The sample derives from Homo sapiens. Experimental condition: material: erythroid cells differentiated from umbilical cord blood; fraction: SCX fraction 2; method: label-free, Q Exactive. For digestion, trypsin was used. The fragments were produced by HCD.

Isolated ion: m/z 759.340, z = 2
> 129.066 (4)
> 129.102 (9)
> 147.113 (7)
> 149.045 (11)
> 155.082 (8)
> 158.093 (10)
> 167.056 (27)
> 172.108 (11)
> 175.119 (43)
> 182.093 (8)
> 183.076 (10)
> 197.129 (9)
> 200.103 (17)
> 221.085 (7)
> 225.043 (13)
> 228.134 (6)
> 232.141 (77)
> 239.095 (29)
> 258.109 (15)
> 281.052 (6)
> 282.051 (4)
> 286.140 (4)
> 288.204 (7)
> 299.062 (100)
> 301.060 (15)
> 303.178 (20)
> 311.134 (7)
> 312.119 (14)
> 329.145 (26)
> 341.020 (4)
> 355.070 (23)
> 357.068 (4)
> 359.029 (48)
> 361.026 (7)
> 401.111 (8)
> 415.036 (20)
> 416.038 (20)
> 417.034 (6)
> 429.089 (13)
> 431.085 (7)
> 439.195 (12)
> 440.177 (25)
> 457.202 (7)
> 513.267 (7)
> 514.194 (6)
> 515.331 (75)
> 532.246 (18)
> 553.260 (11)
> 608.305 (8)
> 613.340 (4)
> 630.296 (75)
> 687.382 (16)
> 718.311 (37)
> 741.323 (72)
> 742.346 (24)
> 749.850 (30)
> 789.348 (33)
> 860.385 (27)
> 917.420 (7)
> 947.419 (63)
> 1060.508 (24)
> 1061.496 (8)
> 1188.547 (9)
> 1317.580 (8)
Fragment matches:
y1	175.119
y2	232.141
y3	303.178
y6	532.246
y8	718.311
y9	789.348
y10	860.385
y11	947.419
y12	1060.508
y13	1188.547
b2	200.103
b3	329.145
b4	457.202
y1-NH3	158.093
b2-H2O	182.093
b2-NH3	183.076
b3-H2O	311.134
b3-NH3	312.119
b4-H2O	439.195
b4-NH3	440.177
b5-NH3	553.260
a2	172.108
parent-H2O^2	749.850
internal AG	129.066
internal EQ	258.109
Top candidate: QAEQLSAAGEGGDAGR at M+1 0.90
Elemental formula: C59H97N21O26 | Calculated monoisotopic mass: 1515.6914 Da | Matched intensity: 43% | Bond coverage: 11 of 15 | Organism: Homo sapiens | Precursor neutral mass: 1516.665 Da (M+1 peak)